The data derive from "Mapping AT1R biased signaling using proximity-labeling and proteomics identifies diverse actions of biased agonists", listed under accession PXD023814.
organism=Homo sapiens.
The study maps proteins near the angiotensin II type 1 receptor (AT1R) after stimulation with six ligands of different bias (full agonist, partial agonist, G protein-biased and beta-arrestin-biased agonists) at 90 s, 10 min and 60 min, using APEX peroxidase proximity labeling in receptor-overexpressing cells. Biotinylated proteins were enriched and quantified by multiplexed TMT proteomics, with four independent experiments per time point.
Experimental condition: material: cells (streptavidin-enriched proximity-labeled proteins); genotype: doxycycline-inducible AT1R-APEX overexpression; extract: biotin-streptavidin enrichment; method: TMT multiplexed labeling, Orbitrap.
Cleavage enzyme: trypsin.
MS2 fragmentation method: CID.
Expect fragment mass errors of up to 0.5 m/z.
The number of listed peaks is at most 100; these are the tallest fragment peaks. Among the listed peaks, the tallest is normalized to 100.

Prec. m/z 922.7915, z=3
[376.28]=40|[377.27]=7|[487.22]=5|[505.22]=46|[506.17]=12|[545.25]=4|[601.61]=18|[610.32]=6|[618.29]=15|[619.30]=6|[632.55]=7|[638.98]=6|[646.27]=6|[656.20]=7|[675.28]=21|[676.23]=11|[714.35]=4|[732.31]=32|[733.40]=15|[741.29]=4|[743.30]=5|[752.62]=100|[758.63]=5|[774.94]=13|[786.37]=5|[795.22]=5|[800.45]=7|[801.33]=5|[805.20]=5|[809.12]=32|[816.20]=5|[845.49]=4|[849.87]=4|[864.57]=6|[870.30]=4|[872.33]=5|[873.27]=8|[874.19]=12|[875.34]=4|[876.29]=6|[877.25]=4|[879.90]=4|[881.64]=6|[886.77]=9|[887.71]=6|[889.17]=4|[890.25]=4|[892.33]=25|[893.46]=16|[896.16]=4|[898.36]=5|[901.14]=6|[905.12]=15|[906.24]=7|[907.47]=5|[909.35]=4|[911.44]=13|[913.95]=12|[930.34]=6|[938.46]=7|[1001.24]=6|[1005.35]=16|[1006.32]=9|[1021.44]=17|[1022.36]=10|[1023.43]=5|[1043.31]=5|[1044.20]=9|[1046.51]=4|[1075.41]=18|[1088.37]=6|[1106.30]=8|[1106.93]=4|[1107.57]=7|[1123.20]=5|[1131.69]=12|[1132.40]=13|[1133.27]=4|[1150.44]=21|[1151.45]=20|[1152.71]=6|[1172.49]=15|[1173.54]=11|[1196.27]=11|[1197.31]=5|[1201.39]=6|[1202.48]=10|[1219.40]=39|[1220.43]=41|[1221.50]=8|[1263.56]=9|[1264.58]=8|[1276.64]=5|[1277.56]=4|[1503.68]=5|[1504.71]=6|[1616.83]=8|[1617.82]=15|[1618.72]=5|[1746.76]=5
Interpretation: (+229.16)-MAEDEAETIGNLIEEC(+57.02)GGLEK(+229.16) [almost certain]
Precursor error: +0.8 ppm
Observed mass: 2765.353 Da
Order not fixed by the main ion series: M1-E5, G10-L12
Ions assigned: y1+ = 376.28 | y1+ isotope = 377.27 | y2-H2O+ = 487.22 | y2+ = 505.22 | y2+ isotope = 506.17 | y3+ = 618.29 | y3+ isotope = 619.30 | y4+ = 675.28 | y5-H2O+ = 714.35 | y5+ = 732.31 | y5+ isotope = 733.40 | b12-H2O++ = 743.30 | b12++ = 752.62 | b5+ = 805.20 | b13++ = 809.12 | b14++ = 873.27 | b6+ = 876.29 | b6+ isotope = 877.25 | y6+ = 892.33 | y6+ isotope = 893.46 | b7+ = 1005.35 | b7+ isotope = 1006.32 | y7+ = 1021.44 | y7+ isotope = 1022.36 | b18++ = 1075.41 | b8-H2O+ = 1088.37 | b8+ = 1106.30 | b19++ = 1131.69 | y8-H2O+ = 1132.40 | y8-H2O+ isotope = 1133.27 | y8+ = 1150.44 | b20++ = 1196.27 | b9-NH3+ = 1202.48 | b9+ = 1219.40 | y9+ = 1263.56 | y9+ isotope = 1264.58 | b12+ = 1503.68 | b13+ = 1616.83